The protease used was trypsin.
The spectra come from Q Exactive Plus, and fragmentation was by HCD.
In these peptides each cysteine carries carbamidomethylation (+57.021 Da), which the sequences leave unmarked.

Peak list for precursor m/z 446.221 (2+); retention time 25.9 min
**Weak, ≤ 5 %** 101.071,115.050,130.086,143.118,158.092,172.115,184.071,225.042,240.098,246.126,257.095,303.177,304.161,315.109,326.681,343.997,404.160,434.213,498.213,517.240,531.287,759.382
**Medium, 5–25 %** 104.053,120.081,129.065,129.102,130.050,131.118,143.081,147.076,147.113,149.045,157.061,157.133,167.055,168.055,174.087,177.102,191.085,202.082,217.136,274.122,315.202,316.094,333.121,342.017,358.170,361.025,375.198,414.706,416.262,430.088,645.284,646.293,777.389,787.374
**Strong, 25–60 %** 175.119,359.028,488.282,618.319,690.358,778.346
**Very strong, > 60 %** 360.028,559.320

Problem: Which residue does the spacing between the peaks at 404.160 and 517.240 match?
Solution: Delta = 113.080; match: leucine or isoleucine (L/I) (residue mass 113.084).

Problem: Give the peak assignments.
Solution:
  104.053 M immonium
  158.092 y1-17
  174.087 a2
  175.119 y1
  184.071 b2-18
  202.082 b2
  304.161 y2
  315.109 b3-18
  316.094 b3-17
  333.121 b3
  358.170 y3-17
  375.198 y3
  404.160 b4
  488.282 y4
  517.240 b5
  559.320 y5
  690.358 y6
  759.382 y7-18
  777.389 y7

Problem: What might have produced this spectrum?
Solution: NSMAIAER
How sure: firm, 99%